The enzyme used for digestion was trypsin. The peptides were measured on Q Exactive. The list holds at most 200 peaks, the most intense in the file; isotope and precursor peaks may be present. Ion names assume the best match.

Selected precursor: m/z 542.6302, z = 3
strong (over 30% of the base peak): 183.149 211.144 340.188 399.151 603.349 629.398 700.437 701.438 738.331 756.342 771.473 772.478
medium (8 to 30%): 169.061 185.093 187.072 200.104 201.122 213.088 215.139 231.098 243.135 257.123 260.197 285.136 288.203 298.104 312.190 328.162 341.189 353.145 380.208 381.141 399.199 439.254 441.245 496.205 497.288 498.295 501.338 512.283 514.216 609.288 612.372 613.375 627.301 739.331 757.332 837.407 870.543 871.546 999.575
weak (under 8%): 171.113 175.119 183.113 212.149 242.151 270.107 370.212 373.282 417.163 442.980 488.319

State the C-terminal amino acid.
Lysine, written K.

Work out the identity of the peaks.
260.197 [y2 +IK], 373.282 [y3 +L], 501.338 [y4 +Q], 629.398 [y5 +Q], 700.437 [y6 +A], 771.473 [y7 +A], 870.543 [y8 +V], 187.072 [b2 +EG], 417.163 [b4 +ET], 514.216 [b5 +P], 627.301 [b6 +L], 756.342 [b7 +E], 612.372 [y5-NH3], 169.061 [b2-H2O], 298.104 [b3-H2O], 399.151 [b4-H2O], 496.205 [b5-H2O], 609.288 [b6-H2O], 738.331 [b7-H2O], 837.407 [b8-H2O], 171.113 [int VA], 183.149 [int PL-CO], 200.104 [int AQ], 211.144 [int PL], 213.088 [int ET-H2O], 215.139 [int LE-CO], 231.098 [int ET], 242.151 [int QL], 243.135 [int LE], 257.123 [int QQ], 312.190 [int TPL], 328.162 [int AQQ], 340.188 [int PLE], 370.212 [int QQL], 399.199 [int AAQQ], 439.254 [int PLEV], 441.245 [int AQQL], 212.149 [int PL iso1], 341.189 [int PLE iso1], 613.375 [y5-NH3 iso1], 701.438 [y6 iso1], 739.331 [b7-H2O iso1], 772.478 [y7 iso1], 871.546 [y8 iso1]

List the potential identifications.
EGETPLEVAAQQLIK (high, 99%)

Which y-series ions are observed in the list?
y2, y3, y4, y5, y6, y7 and y8.